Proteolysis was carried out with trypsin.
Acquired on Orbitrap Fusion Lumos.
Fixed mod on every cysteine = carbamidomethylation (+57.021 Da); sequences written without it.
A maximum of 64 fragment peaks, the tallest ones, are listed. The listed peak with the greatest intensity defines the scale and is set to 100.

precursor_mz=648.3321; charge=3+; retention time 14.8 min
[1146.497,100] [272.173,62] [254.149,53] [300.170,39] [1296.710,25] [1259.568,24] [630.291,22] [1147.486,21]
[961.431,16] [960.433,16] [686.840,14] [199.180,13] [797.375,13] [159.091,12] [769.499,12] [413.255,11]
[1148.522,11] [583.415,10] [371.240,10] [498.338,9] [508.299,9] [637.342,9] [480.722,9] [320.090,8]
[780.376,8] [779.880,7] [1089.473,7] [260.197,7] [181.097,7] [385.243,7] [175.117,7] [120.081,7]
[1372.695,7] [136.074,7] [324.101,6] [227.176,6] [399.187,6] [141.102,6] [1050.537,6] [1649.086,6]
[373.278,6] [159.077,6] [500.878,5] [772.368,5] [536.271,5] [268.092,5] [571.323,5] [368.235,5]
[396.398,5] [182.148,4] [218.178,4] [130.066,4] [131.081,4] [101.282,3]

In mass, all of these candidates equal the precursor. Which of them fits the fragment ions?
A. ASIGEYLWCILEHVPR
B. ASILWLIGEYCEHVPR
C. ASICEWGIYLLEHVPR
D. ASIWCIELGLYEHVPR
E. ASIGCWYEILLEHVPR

Choose B, ASILWLIGEYCEHVPR. b and y ions with a match: 6 for A, 18 for B, 6 for C, 6 for D and 6 for E.

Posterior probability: 99%
Fragment annotation:
- 175.117: y1
- 272.173: y2
- 371.240: y3
- 508.299: y4
- 637.342: y5
- 797.375: y6
- 399.187: y6++
- 960.433: y7
- 480.722: y7++
- 1089.473: y8
- 1146.497: y9
- 1259.568: y10
- 630.291: y10++
- 686.840: y11++
- 779.880: y12++
- 159.077: b2
- 385.243: b4
- 571.323: b5
- 254.149: b3-H2O
- 131.081: a2
- 199.180: IL-CO internal
- 227.176: IL internal
- 300.170: LW internal
- 324.101: YC internal
- 413.255: ILW internal
- 136.074: immonium Y
- 159.091: immonium W
- 780.376: y12++ M+1
- 961.431: y7 M+1